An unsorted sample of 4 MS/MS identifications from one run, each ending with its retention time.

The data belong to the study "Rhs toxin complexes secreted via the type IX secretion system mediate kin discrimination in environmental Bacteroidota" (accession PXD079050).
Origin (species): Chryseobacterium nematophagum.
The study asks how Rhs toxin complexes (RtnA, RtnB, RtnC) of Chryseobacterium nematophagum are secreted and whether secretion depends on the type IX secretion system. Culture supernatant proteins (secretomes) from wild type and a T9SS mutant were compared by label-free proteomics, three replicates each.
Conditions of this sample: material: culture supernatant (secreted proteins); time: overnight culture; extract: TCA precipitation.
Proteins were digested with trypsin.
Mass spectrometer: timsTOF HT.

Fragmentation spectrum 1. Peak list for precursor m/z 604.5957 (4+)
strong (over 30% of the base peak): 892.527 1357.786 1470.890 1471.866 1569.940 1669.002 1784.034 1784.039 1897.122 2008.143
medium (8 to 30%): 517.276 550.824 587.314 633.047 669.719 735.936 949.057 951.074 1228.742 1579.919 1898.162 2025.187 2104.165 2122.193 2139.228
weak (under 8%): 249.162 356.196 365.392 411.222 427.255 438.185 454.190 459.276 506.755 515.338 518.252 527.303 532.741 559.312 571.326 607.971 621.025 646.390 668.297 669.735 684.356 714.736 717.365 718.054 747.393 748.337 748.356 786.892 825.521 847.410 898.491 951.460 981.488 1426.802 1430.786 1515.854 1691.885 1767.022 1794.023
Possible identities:
  YLNQIDVVIEKEETLIALRR [99%]
What each peak is: {"y15": 1784.034, "y13": 1569.940, "y11": 1357.786, "y16": 1897.122, "y14": 1669.002, "y17-NH3": 2008.143, "y15++": 892.527, "y12": 1470.890, "y12++": 735.936, "y10": 1228.742, "y16++": 949.057, "y18-NH3": 2122.193, "y9++": 550.824, "y18": 2139.228, "y17": 2025.187, "y16+++": 633.047, "y15-NH3": 1767.022, "internal-IDVV": 427.255, "internal-LNQ": 356.196, "y4": 515.338, "a2": 249.162, "y7-NH3": 825.521}
RT: 54.4 min

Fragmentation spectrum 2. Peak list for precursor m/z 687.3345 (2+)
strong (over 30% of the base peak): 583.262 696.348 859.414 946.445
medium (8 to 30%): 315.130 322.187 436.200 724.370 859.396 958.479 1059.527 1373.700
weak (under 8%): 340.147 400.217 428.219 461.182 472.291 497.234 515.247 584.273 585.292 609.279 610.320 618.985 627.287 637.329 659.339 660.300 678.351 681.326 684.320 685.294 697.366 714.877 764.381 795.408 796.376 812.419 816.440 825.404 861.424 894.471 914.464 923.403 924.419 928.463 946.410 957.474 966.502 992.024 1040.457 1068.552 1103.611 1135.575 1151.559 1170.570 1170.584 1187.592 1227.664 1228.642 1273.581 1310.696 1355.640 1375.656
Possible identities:
  ADQLSYLFC[Carbamidomethyl]TR [99%]
What each peak is: {"y7": 946.445, "y6": 859.414, "y5": 696.348, "y4": 583.262, "y8": 1059.527, "b3": 315.130, "y3": 436.200, "y9-H2O++": 585.292, "b6-H2O": 660.300, "b5": 515.247, "y9": 1187.592, "b4": 428.219, "y9-NH3": 1170.570, "a4": 400.217, "y5-H2O": 678.351, "b5-H2O": 497.234}
RT: 45.2 min

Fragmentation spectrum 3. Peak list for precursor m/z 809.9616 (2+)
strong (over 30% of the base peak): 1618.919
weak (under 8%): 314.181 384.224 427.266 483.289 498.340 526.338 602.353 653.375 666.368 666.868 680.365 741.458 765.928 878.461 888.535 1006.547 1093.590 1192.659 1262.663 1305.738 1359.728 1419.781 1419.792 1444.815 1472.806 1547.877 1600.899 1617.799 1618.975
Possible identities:
  AKNIVSKFEENVLK [99%]
What each peak is: {"precursor": 1618.919, "y12": 1419.781, "y9": 1093.590, "b12": 1359.728, "y10": 1192.659, "b5": 526.338, "y7": 878.461, "b13": 1472.806, "y13": 1547.877, "b4": 427.266, "b12++": 680.365, "y5": 602.353, "y8": 1006.547, "a13": 1444.815, "y13-NH3++": 765.928, "b3": 314.181, "b7": 741.458, "y11++": 653.375, "y11": 1305.738, "a5": 498.340, "b8": 888.535}
RT: 35.1 min

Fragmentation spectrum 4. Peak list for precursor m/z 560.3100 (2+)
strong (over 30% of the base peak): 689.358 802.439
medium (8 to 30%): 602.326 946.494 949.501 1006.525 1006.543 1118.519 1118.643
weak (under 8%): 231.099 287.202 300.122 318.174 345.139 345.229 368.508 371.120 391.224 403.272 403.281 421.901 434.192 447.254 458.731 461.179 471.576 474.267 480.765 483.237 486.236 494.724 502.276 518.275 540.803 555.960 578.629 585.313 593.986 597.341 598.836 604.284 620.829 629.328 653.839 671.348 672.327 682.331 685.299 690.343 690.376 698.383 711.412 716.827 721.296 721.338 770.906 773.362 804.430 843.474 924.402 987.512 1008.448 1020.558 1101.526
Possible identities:
  LGFISQEIGR [99%]
What each peak is: {"y6": 689.358, "y7": 802.439, "y5": 602.326, "y9": 1006.525, "y8": 949.501, "y6-NH3": 672.327, "y4": 474.267, "y3": 345.229, "y6-H2O": 671.348, "internal-SQE": 345.139, "b6-NH3": 629.328}
RT: 39.3 min